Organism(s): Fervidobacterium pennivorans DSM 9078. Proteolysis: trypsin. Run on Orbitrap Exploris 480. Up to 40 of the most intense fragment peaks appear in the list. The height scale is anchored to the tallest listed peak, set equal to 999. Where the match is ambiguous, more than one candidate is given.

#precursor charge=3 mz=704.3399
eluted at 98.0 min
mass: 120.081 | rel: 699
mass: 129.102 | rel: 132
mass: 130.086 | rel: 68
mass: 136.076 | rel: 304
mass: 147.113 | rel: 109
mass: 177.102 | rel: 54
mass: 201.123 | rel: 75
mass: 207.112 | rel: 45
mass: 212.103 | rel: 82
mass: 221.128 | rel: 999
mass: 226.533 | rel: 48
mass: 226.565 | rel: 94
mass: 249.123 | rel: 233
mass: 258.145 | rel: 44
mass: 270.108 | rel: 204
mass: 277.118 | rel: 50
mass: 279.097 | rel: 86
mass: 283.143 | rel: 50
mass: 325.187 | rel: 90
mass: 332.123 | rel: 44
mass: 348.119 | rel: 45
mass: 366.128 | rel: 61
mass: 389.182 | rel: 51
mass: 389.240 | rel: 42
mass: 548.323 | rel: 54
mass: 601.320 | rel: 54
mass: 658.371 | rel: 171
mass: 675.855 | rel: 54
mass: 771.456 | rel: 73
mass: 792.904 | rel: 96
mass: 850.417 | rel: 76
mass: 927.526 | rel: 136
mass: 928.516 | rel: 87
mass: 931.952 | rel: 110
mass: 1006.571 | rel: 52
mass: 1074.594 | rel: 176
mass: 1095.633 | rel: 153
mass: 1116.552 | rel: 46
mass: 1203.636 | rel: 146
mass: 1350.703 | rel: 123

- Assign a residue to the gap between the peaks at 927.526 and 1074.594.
  The spacing comes out at 147.068. That corresponds to phenylalanine (F), residue mass 147.068.

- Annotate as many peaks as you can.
  147.113 is y1 | 389.240 is y3 | 601.320 is y5 | 927.526 is y8 | 1074.594 is y9 | 1203.636 is y10 | 1350.703 is y11 | 675.855 is y11 2+ | 792.904 is y13 2+ | 850.417 is y14 2+ | 931.952 is y15 2+ | 249.123 is b2 | 129.102 is y1-H2O | 130.086 is y1-NH3 | 258.145 is y2-H2O | 221.128 is a2 | 277.118 is int FE | 279.097 is int YD | 348.119 is int YDS-H2O | 366.128 is int YDS | 120.081 is immonium F | 136.076 is immonium Y

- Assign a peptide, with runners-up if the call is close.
  TFYDSFFEFGLRPDIEK
Match probability: 0.99

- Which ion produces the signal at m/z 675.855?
  That's y11 2+ at m/z 675.855, in other words the last 11 residues (FEFGLRPDIEK), charge 2+.